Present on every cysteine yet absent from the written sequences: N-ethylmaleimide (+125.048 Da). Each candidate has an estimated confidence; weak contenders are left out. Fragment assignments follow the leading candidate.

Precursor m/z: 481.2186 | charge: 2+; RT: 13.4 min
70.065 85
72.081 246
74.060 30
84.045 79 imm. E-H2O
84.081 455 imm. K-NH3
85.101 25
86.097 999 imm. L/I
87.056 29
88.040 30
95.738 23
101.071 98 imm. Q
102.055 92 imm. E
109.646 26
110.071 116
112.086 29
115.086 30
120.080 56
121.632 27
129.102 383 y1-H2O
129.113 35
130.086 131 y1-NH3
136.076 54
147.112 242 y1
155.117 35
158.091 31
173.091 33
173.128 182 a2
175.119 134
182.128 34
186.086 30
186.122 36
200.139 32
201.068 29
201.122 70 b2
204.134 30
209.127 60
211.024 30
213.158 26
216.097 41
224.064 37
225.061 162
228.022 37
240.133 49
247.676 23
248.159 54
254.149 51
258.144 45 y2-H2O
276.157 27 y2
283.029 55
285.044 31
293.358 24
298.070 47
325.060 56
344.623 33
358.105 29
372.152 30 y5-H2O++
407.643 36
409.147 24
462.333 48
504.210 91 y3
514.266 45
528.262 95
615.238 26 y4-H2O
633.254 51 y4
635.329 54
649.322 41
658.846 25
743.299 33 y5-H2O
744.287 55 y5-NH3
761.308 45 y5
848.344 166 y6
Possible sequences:
1. LSQECEK (prob. 0.99)
Modifications: only the fixed ones
Mass error: +0.4 ppm
Matched intensity: 57%
Cleavages seen: 6 of 6
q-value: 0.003
Protein's organism: Rattus norvegicus

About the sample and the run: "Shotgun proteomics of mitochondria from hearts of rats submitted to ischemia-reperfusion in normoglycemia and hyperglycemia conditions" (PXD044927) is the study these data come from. Biological source: Rattus norvegicus. Study of how hyperglycemia affects heart sensitivity to ischemia-reperfusion. Isolated rat hearts were perfused ex vivo with normoglycemic or hyperglycemic Krebs-Henseleit buffer and submitted to ischemia-reperfusion, and cardiac mitochondria were analysed by label-free shotgun proteomics. Experimental condition: material: cardiac mitochondria; treatment: ex vivo ischemia-reperfusion; medium: hyperglycemic Krebs-Henseleit buffer. Proteins were proteolysed with trypsin. The measurements were made on Q Exactive HF.